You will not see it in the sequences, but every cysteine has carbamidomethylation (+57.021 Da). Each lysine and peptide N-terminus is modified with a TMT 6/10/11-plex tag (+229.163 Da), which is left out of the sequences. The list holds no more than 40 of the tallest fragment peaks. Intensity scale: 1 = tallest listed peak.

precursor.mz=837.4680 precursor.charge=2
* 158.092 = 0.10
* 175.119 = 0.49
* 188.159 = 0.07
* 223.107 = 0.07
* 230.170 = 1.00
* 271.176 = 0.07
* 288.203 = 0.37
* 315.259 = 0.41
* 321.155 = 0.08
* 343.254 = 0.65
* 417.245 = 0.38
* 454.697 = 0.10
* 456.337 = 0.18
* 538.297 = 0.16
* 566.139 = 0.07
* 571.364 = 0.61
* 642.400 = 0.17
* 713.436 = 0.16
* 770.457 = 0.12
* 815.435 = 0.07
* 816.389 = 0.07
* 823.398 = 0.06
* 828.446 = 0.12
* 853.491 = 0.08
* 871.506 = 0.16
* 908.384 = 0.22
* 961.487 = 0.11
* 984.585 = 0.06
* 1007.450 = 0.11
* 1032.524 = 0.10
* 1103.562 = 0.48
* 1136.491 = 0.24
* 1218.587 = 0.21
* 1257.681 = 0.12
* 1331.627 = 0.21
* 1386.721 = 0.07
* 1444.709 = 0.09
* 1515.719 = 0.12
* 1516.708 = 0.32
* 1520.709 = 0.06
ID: LIDAAGTLGTDELR - 99%
Modified residues: only the fixed ones
Elemental formula: C69[13C]4H125N18[15N]O25
Monoisotopic mass: 1672.9199 Da
Precursor mass error: +1.0 ppm
Bond coverage: 11 of 13
Source protein: Ribosomal biogenesis protein LAS1L (Las1l, A2BE28)
Residues: 84-97
Taxon: Mus musculus
Residues whose order the peaks leave open: G9-D11
Fragment assignments: 175.119 is y1; 288.203 is y2; 417.245 is y3; 961.487 is y9; 1032.524 is y10; 1103.562 is y11; 1218.587 is y12; 343.254 is b1; 456.337 is b2; 571.364 is b3; 642.400 is b4; 713.436 is b5; 770.457 is b6; 871.506 is b7; 984.585 is b8; 1257.681 is b11; 1386.721 is b12; 158.092 is y1-NH3; 271.176 is y2-NH3; 853.491 is b7-H2O; 315.259 is a1; 828.446 is precursor-H2O^2; 230.170 is whole tag

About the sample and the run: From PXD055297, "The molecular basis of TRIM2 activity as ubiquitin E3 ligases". The study covers Homo sapiens and Mus musculus. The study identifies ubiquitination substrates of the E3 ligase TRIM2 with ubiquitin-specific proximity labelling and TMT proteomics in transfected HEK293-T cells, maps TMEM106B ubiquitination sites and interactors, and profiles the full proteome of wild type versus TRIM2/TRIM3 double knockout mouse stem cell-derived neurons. The sample: method: TMT isobaric labelling, high pH reversed-phase fractionation, nanoLC-MS/MS DDA; fraction: fraction 11. The protein sample was treated with trypsin for digestion. Fragmentation type: HCD.